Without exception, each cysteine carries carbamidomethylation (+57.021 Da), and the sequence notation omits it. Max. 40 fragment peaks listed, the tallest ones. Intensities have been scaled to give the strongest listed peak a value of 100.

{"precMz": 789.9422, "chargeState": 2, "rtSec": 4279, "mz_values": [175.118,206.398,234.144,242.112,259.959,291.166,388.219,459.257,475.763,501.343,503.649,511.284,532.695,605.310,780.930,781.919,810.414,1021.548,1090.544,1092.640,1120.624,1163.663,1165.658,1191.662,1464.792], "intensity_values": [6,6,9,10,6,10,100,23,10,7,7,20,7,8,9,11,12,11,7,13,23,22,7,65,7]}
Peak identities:
y2: 234.144
y3: 291.166
y4: 388.219
y5: 459.257
b5: 605.310
b8++: 475.763
b9: 1021.548
b9++: 511.284
b10: 1120.624
b11: 1191.662
a11: 1163.663
p-H2O++: 780.930
int PGS: 242.112
Putative IDs:
* RVHPDVVFAVAPGSK 99%
PTMs: none | Monoisotopic mass: 1577.8678 Da | Error: +1.3 ppm | Matched intensity: 77% | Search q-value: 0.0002 | Source protein: Aconitate hydratase A (aco, O67656) | Position in protein: 317-331 | Taxon: Aquifex aeolicus | Precursor neutral mass: 1577.870 Da | Order taken from the database: R1-D5, V6-F8, S14-K15

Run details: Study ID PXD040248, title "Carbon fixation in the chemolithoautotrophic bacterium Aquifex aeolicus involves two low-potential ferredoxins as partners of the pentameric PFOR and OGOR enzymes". Source organism: Aquifex aeolicus. Sample conditions: strain: VF5; material: cells; medium: SME mineral medium with H2/CO2 and thiosulfate; time: late exponential phase; extract: soluble fraction. Digestion was done with trypsin. Fragmentation was carried out by HCD, with Q Exactive as the instrument.